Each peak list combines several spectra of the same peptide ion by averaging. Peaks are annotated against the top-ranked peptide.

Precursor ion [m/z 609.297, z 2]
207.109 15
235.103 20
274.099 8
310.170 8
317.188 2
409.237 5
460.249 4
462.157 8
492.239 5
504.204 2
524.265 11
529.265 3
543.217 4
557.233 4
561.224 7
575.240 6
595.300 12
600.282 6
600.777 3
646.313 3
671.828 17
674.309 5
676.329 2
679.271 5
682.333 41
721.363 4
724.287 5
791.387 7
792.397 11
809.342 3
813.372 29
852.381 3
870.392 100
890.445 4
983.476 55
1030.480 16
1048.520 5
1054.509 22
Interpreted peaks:
y2	310.170
y3	409.237
y4	524.265
y5	595.300
y6	682.333
y7	813.372
y8	870.392
y9	983.476
y9^2	492.239
y10	1054.509
b2	235.103
b8	809.342
y8-H2O	852.381
a2	207.109
precursor-H2O^2	600.282
precursor-NH3^2	600.777
internal SAD	274.099
Leading candidate: YALGMSADVYK - 99%
PTMs: none
Molecular formula: C55H84N12O17S

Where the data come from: The biological material was derived from Zea mays. The experiment used CID for fragmentation.